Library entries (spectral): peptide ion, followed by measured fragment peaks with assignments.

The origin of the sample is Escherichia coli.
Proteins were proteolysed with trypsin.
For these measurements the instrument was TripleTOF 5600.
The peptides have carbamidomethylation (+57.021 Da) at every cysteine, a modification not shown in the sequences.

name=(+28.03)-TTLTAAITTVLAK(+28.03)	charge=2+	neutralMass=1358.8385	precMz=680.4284
"102.091","29" a1
"133.081","21"
"175.090","14"
"201.082","14"
"231.133","14" b2
"249.162","14"
"337.220","14"
"411.246","14"
"444.159","14"
"452.284","14"
"458.338","14" y4
"512.209","14"
"516.310","16" b5
"550.264","14"
"646.347","16"
"655.281","23"
"663.398","64"
"663.430","64"
"706.335","14"
"724.343","14"
"773.518","29" y7
"844.552","79" y8
"880.462","14"
"915.582","45" y9
"916.618","14"
"988.461","14"
"1016.650","43" y10
"1129.696","43"
"1129.763","23"
"1132.464","14"
"1230.757","100" y12
Estimated probability: 0.90